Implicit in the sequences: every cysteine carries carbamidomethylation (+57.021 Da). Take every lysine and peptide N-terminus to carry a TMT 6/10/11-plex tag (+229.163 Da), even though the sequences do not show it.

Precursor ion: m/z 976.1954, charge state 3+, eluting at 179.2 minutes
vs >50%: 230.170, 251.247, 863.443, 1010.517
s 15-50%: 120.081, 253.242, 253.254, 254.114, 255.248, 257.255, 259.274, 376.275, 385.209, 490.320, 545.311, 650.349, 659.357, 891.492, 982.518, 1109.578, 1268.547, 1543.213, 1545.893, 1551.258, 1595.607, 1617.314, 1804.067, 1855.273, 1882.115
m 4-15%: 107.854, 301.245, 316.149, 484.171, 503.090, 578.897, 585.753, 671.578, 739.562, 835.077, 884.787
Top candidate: EVSNFGFVPSSLIIQSTQICGGK
Posterior probability: 90%
Other contenders: none close
PTMs: only the fixed ones | Formula: C125[13C]8H214N30[15N]2O39S | Intensity explained: 47% | Cleavages seen: 9 of 22 | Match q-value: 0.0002 | Source protein: C-type lectin domain-containing protein (MGAL_10B088056, A0A8B6CS95) | Protein's organism: Mytilus galloprovincialis | Observed mass: 2925.564 Da
Peaks accounted for: 376.28 is y1 | 490.32 is y3 | 650.35 is y4 | 891.49 is y6 | 545.31 is b3 | 659.36 is b4 | 863.44 is b6 | 1010.52 is b7 | 1109.58 is b8 | 982.52 is a7 | 385.21 is int PSSL | 120.08 is imm F | 230.17 is tag ion

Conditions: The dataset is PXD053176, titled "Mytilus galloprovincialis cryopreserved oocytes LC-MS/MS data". Origin (species): Mytilus galloprovincialis. Digestion enzyme: trypsin. These spectra were measured on LTQ Orbitrap Elite.